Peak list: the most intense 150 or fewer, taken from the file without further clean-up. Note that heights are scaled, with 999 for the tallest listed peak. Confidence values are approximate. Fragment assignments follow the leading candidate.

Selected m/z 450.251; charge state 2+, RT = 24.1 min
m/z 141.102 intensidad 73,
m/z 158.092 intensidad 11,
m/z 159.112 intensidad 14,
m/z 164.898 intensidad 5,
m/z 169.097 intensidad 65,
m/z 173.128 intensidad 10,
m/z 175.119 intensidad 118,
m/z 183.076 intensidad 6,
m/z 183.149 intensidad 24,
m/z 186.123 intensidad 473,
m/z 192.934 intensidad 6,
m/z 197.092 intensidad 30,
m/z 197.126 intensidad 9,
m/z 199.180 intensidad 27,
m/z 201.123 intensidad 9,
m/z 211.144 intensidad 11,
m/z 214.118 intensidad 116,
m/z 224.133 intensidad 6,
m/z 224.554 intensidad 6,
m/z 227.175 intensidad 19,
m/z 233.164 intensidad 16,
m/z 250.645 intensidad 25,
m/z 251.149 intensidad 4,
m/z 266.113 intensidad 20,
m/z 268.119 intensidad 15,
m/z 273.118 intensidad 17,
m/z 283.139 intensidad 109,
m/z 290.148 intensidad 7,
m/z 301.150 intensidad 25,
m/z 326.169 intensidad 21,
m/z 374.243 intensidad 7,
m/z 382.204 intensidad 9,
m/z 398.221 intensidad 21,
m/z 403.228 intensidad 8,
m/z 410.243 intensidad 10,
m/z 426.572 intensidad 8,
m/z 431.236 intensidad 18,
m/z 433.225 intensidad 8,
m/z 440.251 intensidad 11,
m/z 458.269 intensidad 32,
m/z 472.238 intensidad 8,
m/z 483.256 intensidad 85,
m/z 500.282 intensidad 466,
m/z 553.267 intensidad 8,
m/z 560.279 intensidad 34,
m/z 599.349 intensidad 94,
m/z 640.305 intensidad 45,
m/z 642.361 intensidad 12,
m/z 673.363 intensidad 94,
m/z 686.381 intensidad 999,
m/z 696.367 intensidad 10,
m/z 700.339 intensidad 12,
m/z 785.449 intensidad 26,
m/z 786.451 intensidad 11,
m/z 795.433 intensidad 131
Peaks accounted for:
y1-NH3	158.09
y1	175.12
int. PI-CO	183.15
a2	186.12
b2-NH3	197.09
int. VP	197.13
int. PI	211.14
b2	214.12
y4++	250.65
y4++ isotope	251.15
y2-NH3	273.12
b3-H2O	283.14
y2	290.15
b3	301.15
int. PID	326.17
b4-H2O	382.20
y3	403.23
y4-NH3	483.26
y4	500.28
y5	599.35
y6	686.38
y7	785.45
y7 isotope	786.45
Rank 1: NVSVPIDR (firm, 99%)
PTMs: none | Matched intensity: 78% | Backbone bonds with an ion: 7 of 7

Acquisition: Sample source (organism): Arabidopsis thaliana. Sample conditions: material: cell suspension culture; extract: GSrhino affinity purification, on-bead digest. Enzymatic digestion was performed using trypsin. Note that the instrument was Q Exactive.